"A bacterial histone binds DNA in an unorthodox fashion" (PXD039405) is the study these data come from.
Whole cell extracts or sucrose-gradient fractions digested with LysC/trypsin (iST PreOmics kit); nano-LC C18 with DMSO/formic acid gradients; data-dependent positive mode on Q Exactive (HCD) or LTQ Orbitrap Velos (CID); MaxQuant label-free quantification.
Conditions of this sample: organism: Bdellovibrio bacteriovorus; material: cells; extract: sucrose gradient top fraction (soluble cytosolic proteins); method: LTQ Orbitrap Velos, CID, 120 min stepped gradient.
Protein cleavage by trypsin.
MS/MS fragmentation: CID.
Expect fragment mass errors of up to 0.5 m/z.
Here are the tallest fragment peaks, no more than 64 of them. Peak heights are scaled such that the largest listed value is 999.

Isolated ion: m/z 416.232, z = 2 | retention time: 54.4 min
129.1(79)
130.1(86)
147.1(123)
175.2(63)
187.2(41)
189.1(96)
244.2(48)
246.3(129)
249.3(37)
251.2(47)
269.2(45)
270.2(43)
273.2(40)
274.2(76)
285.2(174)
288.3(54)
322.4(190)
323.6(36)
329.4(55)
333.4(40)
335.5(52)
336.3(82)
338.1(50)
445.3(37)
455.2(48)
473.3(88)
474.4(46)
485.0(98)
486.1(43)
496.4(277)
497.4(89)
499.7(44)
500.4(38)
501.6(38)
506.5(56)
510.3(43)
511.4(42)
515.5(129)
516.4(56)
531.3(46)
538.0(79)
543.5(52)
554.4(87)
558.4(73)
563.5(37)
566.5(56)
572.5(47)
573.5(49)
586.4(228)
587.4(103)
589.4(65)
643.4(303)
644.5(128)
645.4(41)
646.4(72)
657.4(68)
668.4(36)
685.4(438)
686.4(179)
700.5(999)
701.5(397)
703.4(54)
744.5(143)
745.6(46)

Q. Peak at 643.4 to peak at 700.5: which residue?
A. The difference is 57.1, which corresponds to glycine (G), residue mass 57.0.

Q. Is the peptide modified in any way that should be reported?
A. None to report.

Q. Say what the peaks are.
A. 129.1 = y1-H2O; 130.1 = y1-NH3; 147.1 = y1; 189.1 = b2; 246.3 = y2; 322.4 = y5²⁺; 336.3 = b3; 445.3 = a4; 455.2 = b4-H2O; 473.3 = b4; 496.4 = y4; 497.4 = y4 M+1; 558.4 = a5; 586.4 = b5; 587.4 = b5 M+1; 643.4 = y5; 644.5 = y5 M+1; 657.4 = a6; 685.4 = b6; 686.4 = b6 M+1; 700.5 = y6; 701.5 = y6 M+1

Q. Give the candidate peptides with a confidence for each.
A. MGFHIVK
Reliability: almost certain

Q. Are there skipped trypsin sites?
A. No missed sites.